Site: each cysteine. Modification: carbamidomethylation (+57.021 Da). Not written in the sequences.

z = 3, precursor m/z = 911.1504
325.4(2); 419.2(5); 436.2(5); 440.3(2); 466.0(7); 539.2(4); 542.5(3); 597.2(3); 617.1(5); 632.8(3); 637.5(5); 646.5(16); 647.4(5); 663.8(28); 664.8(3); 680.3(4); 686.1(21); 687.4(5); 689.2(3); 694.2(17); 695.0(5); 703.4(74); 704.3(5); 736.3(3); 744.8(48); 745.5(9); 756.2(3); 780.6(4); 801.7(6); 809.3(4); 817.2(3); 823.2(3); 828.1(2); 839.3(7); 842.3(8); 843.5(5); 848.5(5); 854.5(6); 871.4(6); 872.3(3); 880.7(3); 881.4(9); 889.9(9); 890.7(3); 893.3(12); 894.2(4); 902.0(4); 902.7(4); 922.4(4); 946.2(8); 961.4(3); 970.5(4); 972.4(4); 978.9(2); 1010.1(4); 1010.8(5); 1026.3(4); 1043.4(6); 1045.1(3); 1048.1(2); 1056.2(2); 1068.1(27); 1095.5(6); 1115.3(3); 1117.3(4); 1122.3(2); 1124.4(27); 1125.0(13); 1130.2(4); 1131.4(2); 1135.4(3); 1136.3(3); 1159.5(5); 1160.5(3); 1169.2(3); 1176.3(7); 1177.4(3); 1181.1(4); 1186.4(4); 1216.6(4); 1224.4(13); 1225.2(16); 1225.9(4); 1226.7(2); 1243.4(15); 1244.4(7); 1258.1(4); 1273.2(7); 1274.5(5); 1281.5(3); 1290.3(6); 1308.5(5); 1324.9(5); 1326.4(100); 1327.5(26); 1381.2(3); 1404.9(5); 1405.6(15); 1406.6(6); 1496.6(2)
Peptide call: GIISILDEECLR[Label:13C(6)]PGEATDLTFLEK[Label:13C(6)]
Probability correct: 99%
Theoretical neutral mass: 2730.4189 Da
Cleavages seen: 10 of 23
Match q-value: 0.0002
Neutral mass: 2730.429 Da
Annotated peaks: 756.2: y(6)+, 972.4: y(8)+ +TD, 1043.4: y(9)+ +A, 1326.4: y(12)+ +PGE, 663.8: y(12)++, 744.8: y(13)++ +R[Label:13C(6)], 881.4: y(15)++ +CL, 1068.1: y(18)++ +DEE, 1124.4: y(19)++ +L, 1181.1: y(20)++ +I, 1224.4: y(21)++ +S, 597.2: b(6)+, 970.5: b(9)+ +DEE, 1243.4: b(11)+ +CL, 1405.6: b(12)+ +R[Label:13C(6)], 703.4: b(12)++, 694.2: b(7)-H2O+ or b(12)-H2O++, 1244.4: b(11)+ isotope, 1327.5: y(12)+ isotope, 1406.6: b(12)+ isotope

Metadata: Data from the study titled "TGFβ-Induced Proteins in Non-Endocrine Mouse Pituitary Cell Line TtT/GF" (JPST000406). Organism: Mus musculus. Conditions of this sample: strain: TtT/GF; material: cultured cells; silac mix: vehicle (light) and SB431542 TGFβ receptor I inhibitor (heavy); fraction: fraction 2. For digestion, trypsin was used. Tandem mass spectra were obtained on LTQ Orbitrap. Expect fragment mass errors of up to 0.5 m/z.